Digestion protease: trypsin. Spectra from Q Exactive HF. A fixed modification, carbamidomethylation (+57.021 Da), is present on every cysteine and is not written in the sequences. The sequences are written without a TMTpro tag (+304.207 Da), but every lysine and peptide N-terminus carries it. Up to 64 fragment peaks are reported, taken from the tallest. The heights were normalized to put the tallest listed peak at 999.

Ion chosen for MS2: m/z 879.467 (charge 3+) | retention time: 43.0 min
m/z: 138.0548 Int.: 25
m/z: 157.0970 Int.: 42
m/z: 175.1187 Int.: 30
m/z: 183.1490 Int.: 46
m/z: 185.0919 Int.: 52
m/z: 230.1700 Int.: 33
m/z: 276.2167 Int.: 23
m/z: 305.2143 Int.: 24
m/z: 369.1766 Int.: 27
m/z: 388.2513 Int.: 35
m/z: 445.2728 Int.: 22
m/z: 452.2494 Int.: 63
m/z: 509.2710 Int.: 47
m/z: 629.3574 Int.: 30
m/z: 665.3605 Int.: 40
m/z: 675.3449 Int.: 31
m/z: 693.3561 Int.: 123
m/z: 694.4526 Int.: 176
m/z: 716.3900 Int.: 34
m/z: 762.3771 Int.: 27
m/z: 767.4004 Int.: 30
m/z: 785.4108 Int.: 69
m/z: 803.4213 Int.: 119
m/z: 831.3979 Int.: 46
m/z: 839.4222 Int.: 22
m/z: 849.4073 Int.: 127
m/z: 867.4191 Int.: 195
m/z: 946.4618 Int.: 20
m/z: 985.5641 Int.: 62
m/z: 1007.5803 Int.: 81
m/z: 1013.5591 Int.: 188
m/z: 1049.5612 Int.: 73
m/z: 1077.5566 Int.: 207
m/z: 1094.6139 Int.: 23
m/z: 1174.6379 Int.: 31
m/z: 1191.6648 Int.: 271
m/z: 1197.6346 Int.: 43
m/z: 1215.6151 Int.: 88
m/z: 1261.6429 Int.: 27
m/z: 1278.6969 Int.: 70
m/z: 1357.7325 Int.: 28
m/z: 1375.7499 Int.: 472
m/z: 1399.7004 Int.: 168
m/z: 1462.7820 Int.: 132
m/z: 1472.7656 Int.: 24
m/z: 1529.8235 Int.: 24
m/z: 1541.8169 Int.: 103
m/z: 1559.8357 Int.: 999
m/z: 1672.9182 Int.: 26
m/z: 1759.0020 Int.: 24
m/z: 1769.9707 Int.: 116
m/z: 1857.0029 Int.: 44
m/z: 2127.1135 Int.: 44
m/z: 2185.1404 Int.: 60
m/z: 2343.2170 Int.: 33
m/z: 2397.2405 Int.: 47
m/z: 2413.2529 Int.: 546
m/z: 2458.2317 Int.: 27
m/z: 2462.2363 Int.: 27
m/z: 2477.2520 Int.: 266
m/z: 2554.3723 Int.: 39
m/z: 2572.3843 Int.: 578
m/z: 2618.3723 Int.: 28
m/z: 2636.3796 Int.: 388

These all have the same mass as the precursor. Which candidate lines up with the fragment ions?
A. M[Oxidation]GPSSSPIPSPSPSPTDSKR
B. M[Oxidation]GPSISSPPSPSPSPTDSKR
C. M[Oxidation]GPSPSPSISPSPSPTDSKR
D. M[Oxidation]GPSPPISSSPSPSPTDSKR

M[Oxidation]GPSSSPIPSPSPSPTDSKR, labeled A. Matches among the b and y ions: 19 for A, 16 for B, 14 for C and 14 for D.

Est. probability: 99%
Fragment assignments: {"157.0970": "internal PS-CO", "175.1187": "y1", "185.0919": "internal PS", "305.2143": "cleaved tag", "369.1766": "internal PSPS", "445.2728": "b2-CH4SO", "452.2494": "b1", "509.2710": "b2", "629.3574": "b4-CH4SO", "665.3605": "a4", "675.3449": "b4-H2O", "693.3561": "b4", "694.4526": "y3", "716.3900": "b5-CH4SO", "762.3771": "b5-H2O", "803.4213": "b6-CH4SO", "839.4222": "a6", "849.4073": "b6-H2O", "867.4191": "b6", "946.4618": "b7-H2O", "1007.5803": "y6", "1013.5591": "b8-CH4SO", "1049.5612": "a8", "1077.5566": "b8", "1094.6139": "y7", "1174.6379": "y8-NH3", "1191.6648": "y8", "1261.6429": "b10", "1278.6969": "y9", "1357.7325": "y10-H2O", "1375.7499": "y10", "1462.7820": "y11", "1541.8169": "y12-H2O", "1559.8357": "y12", "1672.9182": "y13", "1769.9707": "y14", "1857.0029": "y15", "2185.1404": "y19", "2636.3796": "precursor"}